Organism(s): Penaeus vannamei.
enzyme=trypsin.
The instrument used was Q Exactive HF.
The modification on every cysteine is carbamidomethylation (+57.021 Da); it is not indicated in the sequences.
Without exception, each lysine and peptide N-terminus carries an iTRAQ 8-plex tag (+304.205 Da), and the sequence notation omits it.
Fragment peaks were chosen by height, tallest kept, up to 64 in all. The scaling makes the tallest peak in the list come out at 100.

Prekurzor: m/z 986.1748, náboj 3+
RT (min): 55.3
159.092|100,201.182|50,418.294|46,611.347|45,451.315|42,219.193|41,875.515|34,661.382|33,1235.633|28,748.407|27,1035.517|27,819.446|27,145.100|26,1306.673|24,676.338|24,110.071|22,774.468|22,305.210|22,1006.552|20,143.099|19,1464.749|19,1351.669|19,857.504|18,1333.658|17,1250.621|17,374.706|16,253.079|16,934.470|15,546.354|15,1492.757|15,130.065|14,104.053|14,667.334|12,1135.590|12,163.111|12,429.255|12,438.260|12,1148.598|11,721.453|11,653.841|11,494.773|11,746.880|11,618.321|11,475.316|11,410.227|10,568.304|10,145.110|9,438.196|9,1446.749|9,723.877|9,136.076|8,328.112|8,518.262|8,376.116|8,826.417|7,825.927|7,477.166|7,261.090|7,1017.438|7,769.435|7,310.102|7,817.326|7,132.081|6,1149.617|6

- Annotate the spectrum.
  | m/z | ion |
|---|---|
| 104.053 | immonium M |
| 110.071 | immonium H |
| 159.092 | immonium W |
| 261.090 | int. ME |
| 305.210 | cleaved tag |
| 374.706 | y3^2 |
| 376.116 | int. MED |
| 410.227 | y4^2 |
| 418.294 | b1 |
| 451.315 | y1 |
| 475.316 | b2 |
| 477.166 | int. TMED |
| 518.262 | y6^2 |
| 546.354 | b3 |
| 611.347 | y2 |
| 618.321 | y8^2 |
| 653.841 | y9^2 |
| 661.382 | b4 |
| 746.880 | y10^2 |
| 748.407 | y3 |
| 774.468 | b5 |
| 819.446 | y4 |
| 857.504 | b6-H2O |
| 875.515 | b6 |
| 934.470 | y5 |
| 1006.552 | b7 |
| 1035.517 | y6 |
| 1135.590 | b8 |
| 1148.598 | y7 |
| 1235.633 | y8 |
| 1250.621 | b9 |
| 1306.673 | y9 |
| 1333.658 | b10-H2O |
| 1351.669 | b10 |
| 1446.749 | b11-H2O |
| 1464.749 | b11 |
| 1492.757 | y10 |

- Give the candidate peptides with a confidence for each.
  LGADLTMEDTLWASLTDAHCK
Posterior probability: 99%

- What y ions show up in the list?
  y1, y2, y3, y4, y5, y6, y7, y8, y9 and y10.

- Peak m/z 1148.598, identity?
  The identity of the m/z 1148.598 peak is y7: the last 7 residues (LTDAHCK), charge 1+.

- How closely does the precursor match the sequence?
  +3.2 ppm, based on a calculated m/z of 986.1717.

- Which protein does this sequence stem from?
  3-ketoacyl-CoA thiolase, mitochondrial (C7M84_010814, A0A3R7PGB4), residues 140 to 160.